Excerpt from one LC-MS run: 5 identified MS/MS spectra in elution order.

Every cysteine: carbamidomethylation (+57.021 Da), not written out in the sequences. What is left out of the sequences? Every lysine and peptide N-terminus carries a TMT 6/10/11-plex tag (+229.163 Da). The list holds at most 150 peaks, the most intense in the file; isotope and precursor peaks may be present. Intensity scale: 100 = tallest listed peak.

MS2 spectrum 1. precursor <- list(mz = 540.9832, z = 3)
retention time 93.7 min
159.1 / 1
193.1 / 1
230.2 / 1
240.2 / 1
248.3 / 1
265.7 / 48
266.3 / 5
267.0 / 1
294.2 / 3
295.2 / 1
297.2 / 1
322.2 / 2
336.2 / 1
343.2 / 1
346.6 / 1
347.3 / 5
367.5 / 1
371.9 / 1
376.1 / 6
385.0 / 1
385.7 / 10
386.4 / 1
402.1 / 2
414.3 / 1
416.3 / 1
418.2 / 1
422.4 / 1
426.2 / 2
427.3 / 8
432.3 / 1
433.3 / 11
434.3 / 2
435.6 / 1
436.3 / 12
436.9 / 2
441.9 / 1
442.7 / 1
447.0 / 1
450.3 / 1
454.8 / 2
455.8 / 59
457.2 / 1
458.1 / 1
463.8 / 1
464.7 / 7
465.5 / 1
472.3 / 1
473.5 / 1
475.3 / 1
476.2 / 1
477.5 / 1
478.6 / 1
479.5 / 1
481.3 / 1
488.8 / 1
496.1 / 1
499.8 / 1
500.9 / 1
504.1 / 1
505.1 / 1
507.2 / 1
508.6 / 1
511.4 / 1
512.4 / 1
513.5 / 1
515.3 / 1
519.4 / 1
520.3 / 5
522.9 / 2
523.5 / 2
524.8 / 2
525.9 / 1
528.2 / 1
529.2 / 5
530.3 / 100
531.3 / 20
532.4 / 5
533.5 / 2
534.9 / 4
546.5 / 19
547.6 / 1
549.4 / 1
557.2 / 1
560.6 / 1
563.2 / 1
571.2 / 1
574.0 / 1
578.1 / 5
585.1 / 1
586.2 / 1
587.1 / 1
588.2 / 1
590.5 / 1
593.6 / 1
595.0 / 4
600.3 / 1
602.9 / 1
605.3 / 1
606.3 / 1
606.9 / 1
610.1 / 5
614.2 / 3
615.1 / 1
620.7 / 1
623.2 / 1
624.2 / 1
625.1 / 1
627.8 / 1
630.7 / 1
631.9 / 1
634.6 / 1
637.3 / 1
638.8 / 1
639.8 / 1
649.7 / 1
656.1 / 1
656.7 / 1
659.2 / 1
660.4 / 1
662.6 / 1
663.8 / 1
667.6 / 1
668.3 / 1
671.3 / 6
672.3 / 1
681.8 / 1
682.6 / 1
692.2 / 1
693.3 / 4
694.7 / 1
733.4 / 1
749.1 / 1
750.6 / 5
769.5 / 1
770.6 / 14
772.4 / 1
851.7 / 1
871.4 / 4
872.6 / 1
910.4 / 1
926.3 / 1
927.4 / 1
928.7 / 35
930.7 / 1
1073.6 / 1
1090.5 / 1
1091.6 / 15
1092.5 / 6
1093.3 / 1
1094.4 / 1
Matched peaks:
y2: 433.3
y3: 530.3
y3(2+): 265.7
y4: 693.3
y4(2+): 347.3
y5: 750.6
y6(2+): 426.2
b5: 671.3
b6: 770.6
b6(2+): 385.7
b7: 871.4
b7(2+): 436.3
b8: 928.7
b8(2+): 464.7
b9: 1091.6
b9(2+): 546.5
b10(2+): 595.0
b7-H2O(2+): 427.3
b8-H2O(2+): 455.8
y2 13C: 434.3
y3 13C: 531.3
b5 13C: 672.3
b7 13C: 872.6
b9 13C: 1092.5
Peptide call: GDIVGVTGYPGK
Reliability: firm
PTMs: only the fixed ones; Residues the ladder does not order: G1-G5, G11-K12

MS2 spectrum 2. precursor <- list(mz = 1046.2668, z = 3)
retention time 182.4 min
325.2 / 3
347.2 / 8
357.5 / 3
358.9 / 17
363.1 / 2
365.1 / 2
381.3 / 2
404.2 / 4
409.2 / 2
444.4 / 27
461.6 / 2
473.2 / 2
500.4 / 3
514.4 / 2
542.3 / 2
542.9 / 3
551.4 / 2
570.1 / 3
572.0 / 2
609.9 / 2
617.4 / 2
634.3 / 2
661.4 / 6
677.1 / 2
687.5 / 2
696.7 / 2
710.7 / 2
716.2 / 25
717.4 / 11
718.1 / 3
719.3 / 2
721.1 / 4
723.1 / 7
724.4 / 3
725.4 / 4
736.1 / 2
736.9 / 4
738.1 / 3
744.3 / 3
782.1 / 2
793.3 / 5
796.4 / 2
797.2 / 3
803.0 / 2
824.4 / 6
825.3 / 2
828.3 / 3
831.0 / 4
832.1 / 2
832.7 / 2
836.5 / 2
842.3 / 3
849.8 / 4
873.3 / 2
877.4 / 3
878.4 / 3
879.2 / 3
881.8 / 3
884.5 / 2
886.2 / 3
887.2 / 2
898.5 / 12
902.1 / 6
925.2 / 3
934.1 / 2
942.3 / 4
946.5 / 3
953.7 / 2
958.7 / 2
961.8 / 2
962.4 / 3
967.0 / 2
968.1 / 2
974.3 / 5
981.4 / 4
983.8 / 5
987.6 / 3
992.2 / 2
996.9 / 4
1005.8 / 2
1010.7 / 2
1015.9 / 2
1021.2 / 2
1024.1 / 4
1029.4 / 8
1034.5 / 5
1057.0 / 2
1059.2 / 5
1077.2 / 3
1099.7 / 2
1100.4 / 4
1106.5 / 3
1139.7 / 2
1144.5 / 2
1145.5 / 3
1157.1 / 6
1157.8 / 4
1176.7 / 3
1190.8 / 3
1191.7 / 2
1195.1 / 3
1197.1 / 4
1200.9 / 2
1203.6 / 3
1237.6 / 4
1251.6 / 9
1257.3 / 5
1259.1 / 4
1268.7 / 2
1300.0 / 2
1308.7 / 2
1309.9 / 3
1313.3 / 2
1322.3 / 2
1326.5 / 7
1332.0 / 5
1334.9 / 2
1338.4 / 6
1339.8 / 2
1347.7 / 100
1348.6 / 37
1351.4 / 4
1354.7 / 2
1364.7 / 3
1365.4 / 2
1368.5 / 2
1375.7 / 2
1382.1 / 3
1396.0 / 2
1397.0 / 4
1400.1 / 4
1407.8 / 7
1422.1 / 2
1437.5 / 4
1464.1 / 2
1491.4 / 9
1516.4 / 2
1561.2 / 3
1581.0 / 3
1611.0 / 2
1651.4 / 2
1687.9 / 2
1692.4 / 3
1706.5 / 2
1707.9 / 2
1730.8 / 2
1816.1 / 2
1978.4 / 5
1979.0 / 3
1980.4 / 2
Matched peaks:
y4: 716.2
y4(2+): 358.9
y18(2+): 1157.1
y22(2+): 1347.7
y22(3+): 898.5
b2: 444.4
b6: 824.4
b8: 1034.5
b14: 1687.9
y4 13C: 717.4
b6 13C: 825.3
Peptide call: VDPPVSPLAINLLEQMLVFDPSKR
Reliability: good
PTMs: only the fixed ones; Residues the ladder does not order: V1-D2, P3-S6, P7-L8, A9-E14, Q15-D20, P21-R24

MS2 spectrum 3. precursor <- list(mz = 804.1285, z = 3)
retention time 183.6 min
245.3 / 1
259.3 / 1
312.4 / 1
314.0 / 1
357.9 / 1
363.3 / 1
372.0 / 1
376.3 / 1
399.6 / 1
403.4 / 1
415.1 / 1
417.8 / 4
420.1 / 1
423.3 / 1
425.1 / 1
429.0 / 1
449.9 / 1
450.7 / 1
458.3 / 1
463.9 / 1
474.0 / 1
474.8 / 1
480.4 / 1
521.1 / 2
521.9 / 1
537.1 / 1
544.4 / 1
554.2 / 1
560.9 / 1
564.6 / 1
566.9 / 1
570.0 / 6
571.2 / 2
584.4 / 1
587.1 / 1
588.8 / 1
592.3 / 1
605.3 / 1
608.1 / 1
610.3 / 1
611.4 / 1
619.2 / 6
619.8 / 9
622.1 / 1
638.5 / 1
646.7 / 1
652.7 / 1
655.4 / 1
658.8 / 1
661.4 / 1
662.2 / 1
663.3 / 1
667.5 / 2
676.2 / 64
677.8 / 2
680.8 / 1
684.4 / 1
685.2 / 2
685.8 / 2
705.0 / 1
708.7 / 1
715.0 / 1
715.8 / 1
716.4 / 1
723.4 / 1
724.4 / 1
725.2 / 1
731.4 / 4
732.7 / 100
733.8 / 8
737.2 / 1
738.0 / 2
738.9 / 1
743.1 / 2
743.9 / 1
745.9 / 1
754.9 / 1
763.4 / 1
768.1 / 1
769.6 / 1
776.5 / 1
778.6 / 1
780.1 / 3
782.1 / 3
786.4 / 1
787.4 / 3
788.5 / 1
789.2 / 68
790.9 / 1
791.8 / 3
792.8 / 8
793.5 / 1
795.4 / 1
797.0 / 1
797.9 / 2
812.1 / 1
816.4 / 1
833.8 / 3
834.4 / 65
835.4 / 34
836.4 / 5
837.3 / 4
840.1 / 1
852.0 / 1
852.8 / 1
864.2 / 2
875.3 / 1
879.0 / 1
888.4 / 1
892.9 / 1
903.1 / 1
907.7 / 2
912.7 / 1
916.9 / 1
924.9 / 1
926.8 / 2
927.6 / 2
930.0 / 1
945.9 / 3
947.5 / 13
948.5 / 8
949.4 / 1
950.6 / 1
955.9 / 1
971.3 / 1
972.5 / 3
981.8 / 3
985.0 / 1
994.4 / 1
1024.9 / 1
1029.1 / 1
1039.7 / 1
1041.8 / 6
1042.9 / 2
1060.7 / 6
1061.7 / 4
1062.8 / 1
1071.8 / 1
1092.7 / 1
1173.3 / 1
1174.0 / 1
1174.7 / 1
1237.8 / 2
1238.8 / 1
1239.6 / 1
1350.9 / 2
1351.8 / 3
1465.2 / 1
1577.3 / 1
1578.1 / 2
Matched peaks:
y5: 521.1
y8: 834.4
y8(2+): 417.8
y9: 947.5
y10: 1060.7
y13(2+): 685.8
b6: 926.8
b7: 1041.8
b9: 1237.8
b9(2+): 619.8
b10: 1350.9
b10(2+): 676.2
b11(2+): 732.7
b12(2+): 789.2
b15(2+): 945.9
y13-H2O: 1351.8
b12-H2O(2+): 780.1
y8 13C: 835.4
y9 13C: 948.5
b7 13C: 1042.9
y10 13C: 1061.7
b9 13C: 1238.8
Peptide call: LDLLLEDPVLLLPESASSTR
Reliability: firm
PTMs: only the fixed ones; Residues the ladder does not order: L1-E6, P8-V9, P13-S15, A16-R20

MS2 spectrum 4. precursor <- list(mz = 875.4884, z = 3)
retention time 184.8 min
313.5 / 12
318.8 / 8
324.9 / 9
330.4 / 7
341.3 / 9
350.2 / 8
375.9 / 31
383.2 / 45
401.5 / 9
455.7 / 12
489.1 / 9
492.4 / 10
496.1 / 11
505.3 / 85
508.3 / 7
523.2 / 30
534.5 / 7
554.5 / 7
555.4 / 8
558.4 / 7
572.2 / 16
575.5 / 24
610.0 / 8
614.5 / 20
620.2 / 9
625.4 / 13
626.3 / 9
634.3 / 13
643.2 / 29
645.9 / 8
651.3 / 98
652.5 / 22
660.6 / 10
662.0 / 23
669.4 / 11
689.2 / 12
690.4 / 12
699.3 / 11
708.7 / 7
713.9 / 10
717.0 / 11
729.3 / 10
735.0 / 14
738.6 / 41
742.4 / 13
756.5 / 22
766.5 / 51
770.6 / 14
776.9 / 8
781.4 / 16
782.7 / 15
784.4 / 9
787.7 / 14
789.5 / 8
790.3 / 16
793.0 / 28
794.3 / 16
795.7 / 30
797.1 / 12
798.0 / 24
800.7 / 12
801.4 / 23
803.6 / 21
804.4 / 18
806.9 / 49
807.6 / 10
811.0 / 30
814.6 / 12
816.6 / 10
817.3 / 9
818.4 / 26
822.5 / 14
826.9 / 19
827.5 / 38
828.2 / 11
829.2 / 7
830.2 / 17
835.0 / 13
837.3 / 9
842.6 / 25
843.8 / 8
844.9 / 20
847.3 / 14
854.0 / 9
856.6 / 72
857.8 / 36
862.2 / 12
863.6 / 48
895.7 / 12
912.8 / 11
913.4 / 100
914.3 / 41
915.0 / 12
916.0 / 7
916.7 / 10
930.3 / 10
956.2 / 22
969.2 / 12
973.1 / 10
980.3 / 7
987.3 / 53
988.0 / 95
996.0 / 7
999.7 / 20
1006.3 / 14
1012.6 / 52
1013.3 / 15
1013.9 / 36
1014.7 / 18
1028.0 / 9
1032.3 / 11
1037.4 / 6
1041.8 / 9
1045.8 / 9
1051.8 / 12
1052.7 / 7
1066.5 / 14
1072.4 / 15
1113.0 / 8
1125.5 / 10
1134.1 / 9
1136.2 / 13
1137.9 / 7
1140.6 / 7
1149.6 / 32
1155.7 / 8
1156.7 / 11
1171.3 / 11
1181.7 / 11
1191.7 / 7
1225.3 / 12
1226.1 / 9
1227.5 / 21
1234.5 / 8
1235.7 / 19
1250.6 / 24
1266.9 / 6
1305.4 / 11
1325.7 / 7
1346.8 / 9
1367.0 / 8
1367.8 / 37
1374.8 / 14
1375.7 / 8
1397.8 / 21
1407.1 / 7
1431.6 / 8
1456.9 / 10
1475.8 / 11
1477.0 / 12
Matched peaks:
y1: 375.9
y2: 523.2
y3: 651.3
y4: 766.5
y5: 913.4
y6: 1012.6
y7: 1149.6
y8: 1250.6
y9: 1397.8
y9(2+): 699.3
y10(2+): 735.0
b3: 572.2
b4: 643.2
b5: 756.5
b6: 827.5
b9: 1156.7
b10: 1227.5
b10(2+): 614.5
b11: 1374.8
b12: 1475.8
b12(2+): 738.6
b13(2+): 806.9
b14(2+): 856.6
b15(2+): 930.3
b16(2+): 987.3
b17(2+): 1051.8
y2-H2O: 505.3
b3-NH3: 555.4
b4-H2O: 625.4
y3 13C: 652.5
y5 13C: 914.3
b11 13C: 1375.7
b12 13C: 1477.0
Peptide call: LQTAIATVEAFTHVFDQFK
Reliability: firm
PTMs: only the fixed ones; Residues the ladder does not order: L1-T3, T7-E9

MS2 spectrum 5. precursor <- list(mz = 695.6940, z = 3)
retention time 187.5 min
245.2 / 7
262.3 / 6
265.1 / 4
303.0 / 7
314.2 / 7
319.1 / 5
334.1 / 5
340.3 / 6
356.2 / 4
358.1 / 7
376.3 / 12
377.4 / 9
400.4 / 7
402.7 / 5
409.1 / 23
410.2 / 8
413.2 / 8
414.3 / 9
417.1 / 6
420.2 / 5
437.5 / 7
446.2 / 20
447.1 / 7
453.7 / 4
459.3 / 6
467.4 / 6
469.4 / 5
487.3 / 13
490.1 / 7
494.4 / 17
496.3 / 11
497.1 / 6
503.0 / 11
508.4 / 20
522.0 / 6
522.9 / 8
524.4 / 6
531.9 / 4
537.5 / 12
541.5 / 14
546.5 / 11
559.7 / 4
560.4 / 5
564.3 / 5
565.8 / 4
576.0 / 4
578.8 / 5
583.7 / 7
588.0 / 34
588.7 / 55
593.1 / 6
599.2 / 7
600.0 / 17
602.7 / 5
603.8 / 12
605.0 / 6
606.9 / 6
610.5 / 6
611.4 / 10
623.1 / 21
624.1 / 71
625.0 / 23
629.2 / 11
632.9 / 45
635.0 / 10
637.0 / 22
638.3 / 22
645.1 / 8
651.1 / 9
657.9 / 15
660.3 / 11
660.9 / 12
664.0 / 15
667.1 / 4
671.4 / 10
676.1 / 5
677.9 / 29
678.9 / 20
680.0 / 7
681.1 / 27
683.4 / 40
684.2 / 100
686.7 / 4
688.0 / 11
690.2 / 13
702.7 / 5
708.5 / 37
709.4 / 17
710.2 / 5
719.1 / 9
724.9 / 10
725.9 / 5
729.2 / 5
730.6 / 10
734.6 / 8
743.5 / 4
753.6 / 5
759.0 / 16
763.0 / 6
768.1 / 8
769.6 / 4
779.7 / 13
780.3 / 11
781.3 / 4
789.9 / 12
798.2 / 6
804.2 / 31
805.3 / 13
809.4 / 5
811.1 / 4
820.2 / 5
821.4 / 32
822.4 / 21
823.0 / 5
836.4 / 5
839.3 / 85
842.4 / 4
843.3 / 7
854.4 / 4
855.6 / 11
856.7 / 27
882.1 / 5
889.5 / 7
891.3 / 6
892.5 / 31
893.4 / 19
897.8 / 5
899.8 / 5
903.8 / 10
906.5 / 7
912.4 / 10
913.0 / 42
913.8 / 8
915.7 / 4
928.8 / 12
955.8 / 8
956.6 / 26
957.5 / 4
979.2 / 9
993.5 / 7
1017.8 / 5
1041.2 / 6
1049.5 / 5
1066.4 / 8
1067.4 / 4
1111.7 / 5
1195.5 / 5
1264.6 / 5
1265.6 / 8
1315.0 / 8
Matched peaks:
y3: 409.1
y4: 508.4
y6: 708.5
y7: 821.4
y8: 892.5
y9: 993.5
b5: 804.2
b6: 891.3
b10: 1264.6
b10(2+): 632.9
b12(2+): 724.9
b14(2+): 839.3
b15(2+): 912.4
b10-H2O(2+): 624.1
y3 13C: 410.2
y6 13C: 709.4
b5 13C: 805.3
y7 13C: 822.4
y8 13C: 893.4
Peptide call: AVCMISNSTAIAEVFSR
Reliability: firm
PTMs: only the fixed ones; Residues the ladder does not order: A1-I5, N7-S8, S16-R17

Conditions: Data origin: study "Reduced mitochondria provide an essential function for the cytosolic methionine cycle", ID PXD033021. The origin of the sample is Paratrimastix pyriformis. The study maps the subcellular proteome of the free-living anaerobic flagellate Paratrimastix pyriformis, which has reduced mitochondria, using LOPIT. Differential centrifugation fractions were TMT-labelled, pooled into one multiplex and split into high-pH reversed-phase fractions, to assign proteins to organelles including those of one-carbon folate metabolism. The sample: material: cells; tmt channels: differential centrifugation subcellular fractions (LOPIT). The enzyme used for digestion was trypsin. The fragmentation method was CID, and the measurements were made on Orbitrap Fusion. Fragment masses are of low resolution, good to about 0.5 m/z.